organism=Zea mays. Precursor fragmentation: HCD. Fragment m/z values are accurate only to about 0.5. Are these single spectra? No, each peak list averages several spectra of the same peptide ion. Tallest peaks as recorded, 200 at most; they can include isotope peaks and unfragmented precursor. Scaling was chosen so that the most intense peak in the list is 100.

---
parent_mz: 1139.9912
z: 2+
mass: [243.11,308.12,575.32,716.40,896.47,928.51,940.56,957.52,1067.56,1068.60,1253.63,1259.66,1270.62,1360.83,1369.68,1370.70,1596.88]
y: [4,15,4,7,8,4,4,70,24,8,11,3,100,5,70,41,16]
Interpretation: C[+57.0215]M[+15.9949]SC[+57.0215]QNIVWQPNNSPSGGAR
How sure: 60%
Identified fragments:
308.12: b2
1067.56: y11-NH3
1068.60: y11-NH3 iso1
1253.63: y12-NH3
1270.62: y12
1369.68: y13
1370.70: y13 iso1
1596.88: y15